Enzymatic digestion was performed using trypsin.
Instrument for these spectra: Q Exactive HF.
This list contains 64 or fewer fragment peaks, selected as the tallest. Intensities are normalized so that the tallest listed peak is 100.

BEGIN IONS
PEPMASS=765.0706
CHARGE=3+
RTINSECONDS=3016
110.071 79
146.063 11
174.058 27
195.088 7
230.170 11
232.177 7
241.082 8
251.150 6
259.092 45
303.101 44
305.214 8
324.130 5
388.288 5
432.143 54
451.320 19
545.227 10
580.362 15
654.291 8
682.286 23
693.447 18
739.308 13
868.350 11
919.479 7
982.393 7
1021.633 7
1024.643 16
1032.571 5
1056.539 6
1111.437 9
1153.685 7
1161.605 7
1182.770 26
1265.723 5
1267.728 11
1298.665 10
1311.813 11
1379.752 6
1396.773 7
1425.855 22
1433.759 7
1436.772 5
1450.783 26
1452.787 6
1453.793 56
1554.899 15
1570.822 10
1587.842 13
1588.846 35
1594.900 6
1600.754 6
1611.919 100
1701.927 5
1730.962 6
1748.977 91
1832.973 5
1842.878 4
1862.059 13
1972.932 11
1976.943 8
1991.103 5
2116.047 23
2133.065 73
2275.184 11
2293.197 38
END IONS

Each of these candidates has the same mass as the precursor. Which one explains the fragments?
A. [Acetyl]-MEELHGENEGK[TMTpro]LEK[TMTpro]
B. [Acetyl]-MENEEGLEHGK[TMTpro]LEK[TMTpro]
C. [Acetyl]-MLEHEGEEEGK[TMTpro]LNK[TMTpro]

Answer: A
Matches (b and y ions) = 22 for A, 10 for B and 9 for C.

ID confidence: 0.99
Annotated peaks:
mz,ion
451.320,y1+
580.362,y2+
693.447,y3+
1182.770,y5+
1311.813,y6+
1425.855,y7+
1554.899,y8+
1611.919,y9+
1748.977,y10+
1862.059,y11+
1991.103,y12+
174.058,b1+
303.101,b2+
432.143,b3+
545.227,b4+
682.286,b5+
739.308,b6+
868.350,b7+
982.393,b8+
1111.437,b9+
1600.754,b11+
1842.878,b13+
1594.900,y9-NH3+
1730.962,y10-H2O+
146.063,a1+
654.291,a5+
2293.197,precursor+
195.088,int(HG)
241.082,int(EE-H2O)
251.150,int(LH)
259.092,int(EE)
324.130,int(HGE)
110.071,immonium H
305.214,whole tag